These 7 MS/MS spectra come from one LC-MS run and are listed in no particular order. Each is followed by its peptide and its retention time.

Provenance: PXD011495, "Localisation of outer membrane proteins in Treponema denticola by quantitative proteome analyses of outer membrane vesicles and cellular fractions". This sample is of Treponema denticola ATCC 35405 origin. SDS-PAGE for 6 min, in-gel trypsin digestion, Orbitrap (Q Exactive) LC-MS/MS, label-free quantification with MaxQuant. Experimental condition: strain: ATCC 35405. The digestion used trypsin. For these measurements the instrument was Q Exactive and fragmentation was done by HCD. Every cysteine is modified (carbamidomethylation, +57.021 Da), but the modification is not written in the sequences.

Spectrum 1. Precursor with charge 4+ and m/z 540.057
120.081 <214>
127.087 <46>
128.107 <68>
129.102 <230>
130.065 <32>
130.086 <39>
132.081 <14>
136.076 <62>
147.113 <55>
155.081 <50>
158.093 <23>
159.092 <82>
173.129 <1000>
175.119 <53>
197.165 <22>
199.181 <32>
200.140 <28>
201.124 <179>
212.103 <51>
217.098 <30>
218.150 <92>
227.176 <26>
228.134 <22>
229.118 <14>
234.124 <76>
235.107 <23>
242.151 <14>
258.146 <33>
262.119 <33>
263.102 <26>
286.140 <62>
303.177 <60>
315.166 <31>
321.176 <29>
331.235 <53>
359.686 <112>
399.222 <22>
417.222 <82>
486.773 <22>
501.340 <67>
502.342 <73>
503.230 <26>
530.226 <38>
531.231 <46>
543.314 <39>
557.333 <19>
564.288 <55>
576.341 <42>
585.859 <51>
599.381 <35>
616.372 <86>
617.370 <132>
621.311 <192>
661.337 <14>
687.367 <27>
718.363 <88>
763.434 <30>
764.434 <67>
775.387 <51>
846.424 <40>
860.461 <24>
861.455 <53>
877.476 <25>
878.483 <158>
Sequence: KVLTDTKADLLIAGPGFNAGR (prob. 0.99)
Fragment assignments:
120.081 <214> (immonium F)
127.087 <46> (?)
128.107 <68> (?)
129.102 <230> (?)
130.065 <32> (?)
130.086 <39> (?)
132.081 <14> (?)
136.076 <62> (?)
147.113 <55> (?)
155.081 <50> (?)
158.093 <23> (y1-NH3)
159.092 <82> (?)
173.129 <1000> (?)
175.119 <53> (y1)
197.165 <22> (?)
199.181 <32> (?)
200.140 <28> (?)
201.124 <179> (?)
212.103 <51> (int. GPG)
217.098 <30> (?)
218.150 <92> (?)
227.176 <26> (?)
228.134 <22> (?)
229.118 <14> (?)
234.124 <76> (?)
235.107 <23> (?)
242.151 <14> (int. IAG)
258.146 <33> (?)
262.119 <33> (?)
263.102 <26> (?)
286.140 <62> (?)
303.177 <60> (y3)
315.166 <31> (int. KAD)
321.176 <29> (b6-NH3^2)
331.235 <53> (?)
359.686 <112> (y7^2)
399.222 <22> (?)
417.222 <82> (y4)
486.773 <22> (b9^2)
501.340 <67> (?)
502.342 <73> (?)
503.230 <26> (?)
530.226 <38> (?)
531.231 <46> (?)
543.314 <39> (b10^2)
557.333 <19> (b5)
564.288 <55> (y5)
576.341 <42> (?)
585.859 <51> (?)
599.381 <35> (?)
616.372 <86> (?)
617.370 <132> (?)
621.311 <192> (y6)
661.337 <14> (?)
687.367 <27> (?)
718.363 <88> (y7)
763.434 <30> (?)
764.434 <67> (?)
775.387 <51> (y8)
846.424 <40> (y9)
860.461 <24> (?)
861.455 <53> (?)
877.476 <25> (?)
878.483 <158> (?)
Retention time: 65.2 min

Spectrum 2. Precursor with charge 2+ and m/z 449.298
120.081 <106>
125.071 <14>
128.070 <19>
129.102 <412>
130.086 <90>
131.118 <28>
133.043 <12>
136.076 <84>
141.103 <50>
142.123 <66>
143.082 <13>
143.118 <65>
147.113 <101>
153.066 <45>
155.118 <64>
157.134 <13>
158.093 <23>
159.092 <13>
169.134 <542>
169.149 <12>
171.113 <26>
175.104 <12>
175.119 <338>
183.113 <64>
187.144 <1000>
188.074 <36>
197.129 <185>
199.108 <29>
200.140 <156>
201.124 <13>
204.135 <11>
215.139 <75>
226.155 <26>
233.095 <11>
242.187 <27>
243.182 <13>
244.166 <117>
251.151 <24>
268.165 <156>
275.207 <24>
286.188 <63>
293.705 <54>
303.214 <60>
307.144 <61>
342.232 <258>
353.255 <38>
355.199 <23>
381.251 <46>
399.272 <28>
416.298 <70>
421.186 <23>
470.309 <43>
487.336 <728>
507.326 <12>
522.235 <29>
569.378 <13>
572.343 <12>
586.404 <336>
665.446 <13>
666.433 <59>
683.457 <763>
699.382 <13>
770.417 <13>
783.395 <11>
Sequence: TIPVAIKR (prob. 0.99)
Fragment assignments:
120.081 <106> (?)
125.071 <14> (?)
128.070 <19> (?)
129.102 <412> (?)
130.086 <90> (?)
131.118 <28> (?)
133.043 <12> (?)
136.076 <84> (?)
141.103 <50> (?)
142.123 <66> (?)
143.082 <13> (?)
143.118 <65> (int. VA-CO)
147.113 <101> (?)
153.066 <45> (?)
155.118 <64> (?)
157.134 <13> (?)
158.093 <23> (y1-NH3)
159.092 <13> (?)
169.134 <542> (?)
169.149 <12> (?)
171.113 <26> (int. VA)
175.104 <12> (?)
175.119 <338> (y1)
183.113 <64> (?)
187.144 <1000> (a2)
188.074 <36> (?)
197.129 <185> (b2-H2O)
199.108 <29> (?)
200.140 <156> (?)
201.124 <13> (?)
204.135 <11> (?)
215.139 <75> (b2)
226.155 <26> (?)
233.095 <11> (?)
242.187 <27> (int. IK)
243.182 <13> (?)
244.166 <117> (?)
251.151 <24> (?)
268.165 <156> (int. PVA)
275.207 <24> (?)
286.188 <63> (y2-NH3)
293.705 <54> (y5^2)
303.214 <60> (y2)
307.144 <61> (?)
342.232 <258> (y6^2)
353.255 <38> (?)
355.199 <23> (?)
381.251 <46> (int. IPVA)
399.272 <28> (y3-NH3)
416.298 <70> (y3)
421.186 <23> (?)
470.309 <43> (y4-NH3)
487.336 <728> (y4)
507.326 <12> (?)
522.235 <29> (?)
569.378 <13> (y5-NH3)
572.343 <12> (?)
586.404 <336> (y5)
665.446 <13> (?)
666.433 <59> (y6-NH3)
683.457 <763> (y6)
699.382 <13> (?)
770.417 <13> (?)
783.395 <11> (?)
Retention time: 34.8 min

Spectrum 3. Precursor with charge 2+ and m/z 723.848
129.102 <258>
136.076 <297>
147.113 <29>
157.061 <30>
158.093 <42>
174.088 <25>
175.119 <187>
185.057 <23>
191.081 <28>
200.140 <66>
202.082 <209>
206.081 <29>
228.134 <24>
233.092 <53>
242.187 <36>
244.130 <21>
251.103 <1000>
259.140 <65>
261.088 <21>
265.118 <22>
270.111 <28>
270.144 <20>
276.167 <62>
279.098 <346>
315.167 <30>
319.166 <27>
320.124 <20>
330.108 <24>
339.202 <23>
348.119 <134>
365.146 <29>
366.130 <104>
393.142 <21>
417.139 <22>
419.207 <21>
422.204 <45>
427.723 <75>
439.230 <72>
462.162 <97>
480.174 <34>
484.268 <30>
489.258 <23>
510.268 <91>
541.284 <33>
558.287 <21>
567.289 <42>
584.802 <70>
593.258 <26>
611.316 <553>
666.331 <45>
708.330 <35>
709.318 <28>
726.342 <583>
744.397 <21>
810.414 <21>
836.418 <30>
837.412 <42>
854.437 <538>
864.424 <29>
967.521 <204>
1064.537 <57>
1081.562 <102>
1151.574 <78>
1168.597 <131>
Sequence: DYSNLKDTAYTR (prob. 0.99)
Fragment assignments:
129.102 <258> (?)
136.076 <297> (immonium Y)
147.113 <29> (?)
157.061 <30> (?)
158.093 <42> (y1-NH3)
174.088 <25> (int. SN-CO)
175.119 <187> (y1)
185.057 <23> (?)
191.081 <28> (?)
200.140 <66> (int. NL-CO)
202.082 <209> (int. SN)
206.081 <29> (?)
228.134 <24> (int. NL)
233.092 <53> (?)
242.187 <36> (int. LK)
244.130 <21> (int. KD)
251.103 <1000> (a2)
259.140 <65> (y2-NH3)
261.088 <21> (b2-H2O)
265.118 <22> (int. YT)
270.111 <28> (?)
270.144 <20> (?)
276.167 <62> (y2)
279.098 <346> (b2)
315.167 <30> (int. SNL)
319.166 <27> (?)
320.124 <20> (?)
330.108 <24> (?)
339.202 <23> (?)
348.119 <134> (b3-H2O)
365.146 <29> (int. YSN)
366.130 <104> (b3)
393.142 <21> (?)
417.139 <22> (?)
419.207 <21> (y7-NH3^2)
422.204 <45> (y3-NH3)
427.723 <75> (y7^2)
439.230 <72> (y3)
462.162 <97> (b4-H2O)
480.174 <34> (b4)
484.268 <30> (y8^2)
489.258 <23> (?)
510.268 <91> (y4)
541.284 <33> (y9^2)
558.287 <21> (?)
567.289 <42> (?)
584.802 <70> (y10^2)
593.258 <26> (b5)
611.316 <553> (y5)
666.331 <45> (y11^2)
708.330 <35> (y6-H2O)
709.318 <28> (y6-NH3)
726.342 <583> (y6)
744.397 <21> (?)
810.414 <21> (?)
836.418 <30> (?)
837.412 <42> (y7-NH3)
854.437 <538> (y7)
864.424 <29> (?)
967.521 <204> (y8)
1064.537 <57> (y9-NH3)
1081.562 <102> (y9)
1151.574 <78> (y10-NH3)
1168.597 <131> (y10)
Retention time: 37.9 min

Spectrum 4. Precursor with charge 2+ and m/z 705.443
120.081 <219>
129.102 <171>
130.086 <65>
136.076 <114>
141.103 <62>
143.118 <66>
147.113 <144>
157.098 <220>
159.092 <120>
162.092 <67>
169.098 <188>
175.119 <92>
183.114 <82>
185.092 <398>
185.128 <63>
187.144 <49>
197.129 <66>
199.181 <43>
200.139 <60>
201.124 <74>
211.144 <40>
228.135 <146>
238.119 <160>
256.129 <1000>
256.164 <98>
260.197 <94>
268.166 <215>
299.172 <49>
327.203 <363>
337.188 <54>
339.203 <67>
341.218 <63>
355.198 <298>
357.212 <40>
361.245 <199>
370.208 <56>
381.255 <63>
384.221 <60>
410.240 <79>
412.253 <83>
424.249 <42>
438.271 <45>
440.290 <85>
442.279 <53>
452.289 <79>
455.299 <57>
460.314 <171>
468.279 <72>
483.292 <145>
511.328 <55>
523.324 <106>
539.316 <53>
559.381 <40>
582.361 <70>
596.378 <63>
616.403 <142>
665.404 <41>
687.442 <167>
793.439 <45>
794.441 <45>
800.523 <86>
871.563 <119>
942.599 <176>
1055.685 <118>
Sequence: SPAVLAAIAGVVTIK (prob. 0.99)
Fragment assignments:
120.081 <219> (?)
129.102 <171> (y1-H2O)
130.086 <65> (y1-NH3)
136.076 <114> (?)
141.103 <62> (int. PA-CO)
143.118 <66> (?)
147.113 <144> (y1)
157.098 <220> (a2)
159.092 <120> (?)
162.092 <67> (?)
169.098 <188> (int. PA)
175.119 <92> (?)
183.114 <82> (int. VT-H2O)
185.092 <398> (b2)
185.128 <63> (int. LA)
187.144 <49> (?)
197.129 <66> (?)
199.181 <43> (?)
200.139 <60> (?)
201.124 <74> (int. VT)
211.144 <40> (?)
228.135 <146> (a3)
238.119 <160> (b3-H2O)
256.129 <1000> (b3)
256.164 <98> (int. LAA)
260.197 <94> (y2)
268.166 <215> (int. PAV)
299.172 <49> (?)
327.203 <363> (a4)
337.188 <54> (b4-H2O)
339.203 <67> (?)
341.218 <63> (int. IAGV)
355.198 <298> (b4)
357.212 <40> (int. GVVT)
361.245 <199> (y3)
370.208 <56> (?)
381.255 <63> (?)
384.221 <60> (?)
410.240 <79> (?)
412.253 <83> (?)
424.249 <42> (?)
438.271 <45> (?)
440.290 <85> (a5)
442.279 <53> (?)
452.289 <79> (int. PAVLA)
455.299 <57> (?)
460.314 <171> (y4)
468.279 <72> (b5)
483.292 <145> (?)
511.328 <55> (a6)
523.324 <106> (int. PAVLAA)
539.316 <53> (b6)
559.381 <40> (y5)
582.361 <70> (?)
596.378 <63> (?)
616.403 <142> (y6)
665.404 <41> (?)
687.442 <167> (y7)
793.439 <45> (?)
794.441 <45> (?)
800.523 <86> (y8)
871.563 <119> (y9)
942.599 <176> (y10)
1055.685 <118> (y11)
Retention time: 79.5 min

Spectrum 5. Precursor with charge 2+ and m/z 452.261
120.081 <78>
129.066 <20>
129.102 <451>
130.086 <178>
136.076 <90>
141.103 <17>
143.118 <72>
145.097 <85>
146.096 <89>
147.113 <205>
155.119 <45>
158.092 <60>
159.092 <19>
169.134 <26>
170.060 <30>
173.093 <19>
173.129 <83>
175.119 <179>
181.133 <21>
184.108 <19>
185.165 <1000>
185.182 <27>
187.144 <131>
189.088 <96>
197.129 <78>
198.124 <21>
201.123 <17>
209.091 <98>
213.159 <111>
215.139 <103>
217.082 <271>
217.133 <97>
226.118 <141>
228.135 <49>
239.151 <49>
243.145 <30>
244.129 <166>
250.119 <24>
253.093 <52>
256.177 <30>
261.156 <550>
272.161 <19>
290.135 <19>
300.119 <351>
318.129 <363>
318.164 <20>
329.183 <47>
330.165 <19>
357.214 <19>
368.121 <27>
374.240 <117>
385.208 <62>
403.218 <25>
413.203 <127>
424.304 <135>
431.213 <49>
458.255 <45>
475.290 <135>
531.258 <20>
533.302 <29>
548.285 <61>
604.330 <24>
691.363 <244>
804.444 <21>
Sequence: VISETINK (prob. 0.98)
Fragment assignments:
120.081 <78> (?)
129.066 <20> (?)
129.102 <451> (y1-H2O)
130.086 <178> (y1-NH3)
136.076 <90> (?)
141.103 <17> (?)
143.118 <72> (?)
145.097 <85> (?)
146.096 <89> (?)
147.113 <205> (y1)
155.119 <45> (?)
158.092 <60> (?)
159.092 <19> (?)
169.134 <26> (?)
170.060 <30> (?)
173.093 <19> (?)
173.129 <83> (int. IS-CO)
175.119 <179> (?)
181.133 <21> (?)
184.108 <19> (?)
185.165 <1000> (a2)
185.182 <27> (?)
187.144 <131> (int. TI-CO)
189.088 <96> (int. SE-CO)
197.129 <78> (int. TI-H2O)
198.124 <21> (?)
201.123 <17> (int. IS)
209.091 <98> (?)
213.159 <111> (b2)
215.139 <103> (int. TI)
217.082 <271> (int. SE)
217.133 <97> (?)
226.118 <141> (?)
228.135 <49> (int. IN)
239.151 <49> (?)
243.145 <30> (y2-H2O)
244.129 <166> (y2-NH3)
250.119 <24> (?)
253.093 <52> (?)
256.177 <30> (?)
261.156 <550> (y2)
272.161 <19> (?)
290.135 <19> (?)
300.119 <351> (int. SET-H2O)
318.129 <363> (int. SET)
318.164 <20> (?)
329.183 <47> (int. TIN)
330.165 <19> (int. ISE)
357.214 <19> (y3-NH3)
368.121 <27> (?)
374.240 <117> (y3)
385.208 <62> (?)
403.218 <25> (?)
413.203 <127> (?)
424.304 <135> (?)
431.213 <49> (int. ISET)
458.255 <45> (?)
475.290 <135> (y4)
531.258 <20> (?)
533.302 <29> (?)
548.285 <61> (?)
604.330 <24> (y5)
691.363 <244> (y6)
804.444 <21> (y7)
Retention time: 28.9 min

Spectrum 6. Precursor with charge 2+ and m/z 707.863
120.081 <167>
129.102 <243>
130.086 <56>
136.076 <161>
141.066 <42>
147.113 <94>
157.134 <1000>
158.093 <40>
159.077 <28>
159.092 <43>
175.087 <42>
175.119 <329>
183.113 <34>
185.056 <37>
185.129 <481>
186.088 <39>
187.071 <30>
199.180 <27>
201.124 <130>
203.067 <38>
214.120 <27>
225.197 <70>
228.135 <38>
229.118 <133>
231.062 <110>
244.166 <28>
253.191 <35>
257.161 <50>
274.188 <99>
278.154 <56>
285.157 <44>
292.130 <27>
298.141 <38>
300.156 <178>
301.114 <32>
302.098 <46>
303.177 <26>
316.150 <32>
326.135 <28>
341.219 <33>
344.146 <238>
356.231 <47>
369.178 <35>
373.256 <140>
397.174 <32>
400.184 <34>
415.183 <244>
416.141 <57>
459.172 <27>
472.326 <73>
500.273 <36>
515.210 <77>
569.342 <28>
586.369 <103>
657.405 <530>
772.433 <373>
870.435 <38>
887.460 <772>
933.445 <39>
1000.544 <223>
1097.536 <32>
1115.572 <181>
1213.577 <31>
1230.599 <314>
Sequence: ALDDIDDANVVVR (prob. 0.99)
Fragment assignments:
120.081 <167> (?)
129.102 <243> (?)
130.086 <56> (?)
136.076 <161> (?)
141.066 <42> (?)
147.113 <94> (?)
157.134 <1000> (a2)
158.093 <40> (y1-NH3)
159.077 <28> (int. DA-CO)
159.092 <43> (?)
175.087 <42> (?)
175.119 <329> (y1)
183.113 <34> (?)
185.056 <37> (?)
185.129 <481> (b2)
186.088 <39> (int. AN)
187.071 <30> (int. DA)
199.180 <27> (?)
201.124 <130> (int. LD-CO)
203.067 <38> (int. DD-CO)
214.120 <27> (int. NV)
225.197 <70> (?)
228.135 <38> (?)
229.118 <133> (int. LD)
231.062 <110> (int. DD)
244.166 <28> (?)
253.191 <35> (?)
257.161 <50> (y2-NH3)
274.188 <99> (y2)
278.154 <56> (?)
285.157 <44> (int. ANV)
292.130 <27> (?)
298.141 <38> (?)
300.156 <178> (b3)
301.114 <32> (int. DAN)
302.098 <46> (int. DDA)
303.177 <26> (?)
316.150 <32> (?)
326.135 <28> (?)
341.219 <33> (?)
344.146 <238> (int. LDD)
356.231 <47> (y3-NH3)
369.178 <35> (?)
373.256 <140> (y3)
397.174 <32> (b4-H2O)
400.184 <34> (int. DANV)
415.183 <244> (b4)
416.141 <57> (int. DDAN)
459.172 <27> (int. DDID)
472.326 <73> (y4)
500.273 <36> (?)
515.210 <77> (?)
569.342 <28> (y5-NH3)
586.369 <103> (y5)
657.405 <530> (y6)
772.433 <373> (y7)
870.435 <38> (y8-NH3)
887.460 <772> (y8)
933.445 <39> (?)
1000.544 <223> (y9)
1097.536 <32> (?)
1115.572 <181> (y10)
1213.577 <31> (y11-NH3)
1230.599 <314> (y11)
Retention time: 61.3 min

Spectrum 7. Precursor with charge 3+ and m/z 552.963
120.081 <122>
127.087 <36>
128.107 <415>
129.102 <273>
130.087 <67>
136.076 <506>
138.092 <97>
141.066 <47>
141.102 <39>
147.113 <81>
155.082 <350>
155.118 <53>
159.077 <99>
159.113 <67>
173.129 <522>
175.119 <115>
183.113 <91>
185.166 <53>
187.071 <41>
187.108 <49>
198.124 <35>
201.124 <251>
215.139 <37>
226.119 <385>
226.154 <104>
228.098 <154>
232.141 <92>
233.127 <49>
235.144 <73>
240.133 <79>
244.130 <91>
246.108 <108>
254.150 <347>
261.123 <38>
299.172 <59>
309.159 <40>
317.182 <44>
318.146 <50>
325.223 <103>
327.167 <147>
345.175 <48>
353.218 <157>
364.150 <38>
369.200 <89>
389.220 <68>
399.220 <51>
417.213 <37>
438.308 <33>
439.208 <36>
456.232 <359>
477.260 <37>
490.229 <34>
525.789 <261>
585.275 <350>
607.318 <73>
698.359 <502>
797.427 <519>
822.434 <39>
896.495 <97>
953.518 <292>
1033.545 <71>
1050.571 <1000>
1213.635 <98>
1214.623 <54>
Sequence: VTGSVYPGVVLESHGR (prob. 0.99)
Fragment assignments:
120.081 <122> (?)
127.087 <36> (int. PG-CO)
128.107 <415> (?)
129.102 <273> (?)
130.087 <67> (?)
136.076 <506> (immonium Y)
138.092 <97> (?)
141.066 <47> (int. TG-H2O)
141.102 <39> (?)
147.113 <81> (?)
155.082 <350> (int. PG)
155.118 <53> (?)
159.077 <99> (int. TG)
159.113 <67> (int. SV-CO)
173.129 <522> (a2)
175.119 <115> (y1)
183.113 <91> (b2-H2O)
185.166 <53> (?)
187.071 <41> (?)
187.108 <49> (int. SV)
198.124 <35> (?)
201.124 <251> (b2)
215.139 <37> (?)
226.119 <385> (int. GSV-H2O)
226.154 <104> (?)
228.098 <154> (int. TGS-H2O)
232.141 <92> (y2)
233.127 <49> (int. YP-CO)
235.144 <73> (?)
240.133 <79> (b3-H2O)
244.130 <91> (int. GSV)
246.108 <108> (int. TGS)
254.150 <347> (int. PGV)
261.123 <38> (int. YP)
299.172 <59> (?)
309.159 <40> (?)
317.182 <44> (a4)
318.146 <50> (int. YPG)
325.223 <103> (?)
327.167 <147> (b4-H2O)
345.175 <48> (b4)
353.218 <157> (int. PGVV)
364.150 <38> (?)
369.200 <89> (y3)
389.220 <68> (?)
399.220 <51> (y7^2)
417.213 <37> (int. VYPG)
438.308 <33> (?)
439.208 <36> (y4-NH3)
456.232 <359> (y4)
477.260 <37> (y9^2)
490.229 <34> (?)
525.789 <261> (y10^2)
585.275 <350> (y5)
607.318 <73> (?)
698.359 <502> (y6)
797.427 <519> (y7)
822.434 <39> (?)
896.495 <97> (y8)
953.518 <292> (y9)
1033.545 <71> (y10-NH3)
1050.571 <1000> (y10)
1213.635 <98> (y11)
1214.623 <54> (?)
Retention time: 52.7 min